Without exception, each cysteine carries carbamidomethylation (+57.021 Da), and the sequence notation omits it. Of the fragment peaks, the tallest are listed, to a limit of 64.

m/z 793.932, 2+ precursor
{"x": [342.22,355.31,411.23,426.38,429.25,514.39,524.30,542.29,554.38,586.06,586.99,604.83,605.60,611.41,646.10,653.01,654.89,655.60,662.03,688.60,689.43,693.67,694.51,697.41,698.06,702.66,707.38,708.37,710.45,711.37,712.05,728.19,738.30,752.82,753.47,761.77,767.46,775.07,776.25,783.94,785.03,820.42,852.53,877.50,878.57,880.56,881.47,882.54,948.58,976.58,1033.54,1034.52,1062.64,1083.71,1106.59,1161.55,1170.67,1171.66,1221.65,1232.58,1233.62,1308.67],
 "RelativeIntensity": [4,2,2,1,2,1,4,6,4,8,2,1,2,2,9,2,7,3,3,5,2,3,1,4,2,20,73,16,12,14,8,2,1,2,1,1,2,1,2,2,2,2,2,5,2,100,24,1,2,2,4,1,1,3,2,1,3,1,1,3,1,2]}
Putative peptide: RVVAQGVGIPEDSIF, almost certain, 99%
Mods: none | Monoisotopic mass: 1585.8464 Da | Cleavages seen: 7 of 14 | Protein: Protein AMBP (AMBP, P02760)
Fragment ions: 554.38 is b5, 646.10 is b13-18(2+), 654.89 is b13(2+), 707.38 is y6, 708.37 is y6 13C, 710.45 is b7, 711.37 is b14(2+), 767.46 is b8, 877.50 is y8, 878.57 is y8 13C, 880.56 is b9, 881.47 is b9 13C, 1033.54 is y10, 1034.52 is y10 13C, 1232.58 is y12, 1233.62 is y12 13C, 1308.67 is b13

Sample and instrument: Sampled organism(s): Homo sapiens. Sample details: method: Orbitrap Fusion Lumos, chymotrypsin digest, CID. The peptides come from proteins digested with chymotrypsin. Peptide fragmentation: CID. Fragments were measured at unit resolution, so match them within 0.5 m/z.